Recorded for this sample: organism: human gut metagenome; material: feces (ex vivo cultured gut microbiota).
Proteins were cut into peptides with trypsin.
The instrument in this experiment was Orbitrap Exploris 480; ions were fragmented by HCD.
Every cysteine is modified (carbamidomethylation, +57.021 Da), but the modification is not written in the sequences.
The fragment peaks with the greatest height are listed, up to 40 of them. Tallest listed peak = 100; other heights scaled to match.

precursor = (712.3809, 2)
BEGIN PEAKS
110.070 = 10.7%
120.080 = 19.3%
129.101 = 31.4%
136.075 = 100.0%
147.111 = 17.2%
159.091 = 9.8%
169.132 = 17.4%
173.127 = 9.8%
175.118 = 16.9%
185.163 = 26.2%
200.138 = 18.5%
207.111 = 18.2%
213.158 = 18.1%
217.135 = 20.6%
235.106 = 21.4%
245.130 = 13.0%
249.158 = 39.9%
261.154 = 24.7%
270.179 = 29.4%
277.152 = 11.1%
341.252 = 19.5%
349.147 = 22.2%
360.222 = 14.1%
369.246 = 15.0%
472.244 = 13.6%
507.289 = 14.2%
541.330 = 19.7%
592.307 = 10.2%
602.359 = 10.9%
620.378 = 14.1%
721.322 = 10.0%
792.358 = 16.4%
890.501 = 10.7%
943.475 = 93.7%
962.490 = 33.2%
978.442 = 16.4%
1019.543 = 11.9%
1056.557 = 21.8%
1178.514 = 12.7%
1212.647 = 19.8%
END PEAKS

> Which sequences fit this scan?
YLQENGVLFVGGK
Match confidence: 99%

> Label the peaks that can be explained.
imm. Y 136.08 | a2+ 249.16 | y1-H2O+ 129.10 | y3+ 261.15 | imm. F 120.08 | y1+ 147.11 | y5+ 507.29 | y4+ 360.22 | y10+ 1019.54 | b2+ 277.15 | y9+ 890.50
Further peaks fit a co-eluting peptide: LVGVIPEDQSVLR [z=2] - y1+ 175.12 | b2+ 213.16 | b3+ 270.18 | b4+ 369.25 | y5+ 602.36 | y8+ 943.48 | y9+ 1056.56 | y11+ 1212.65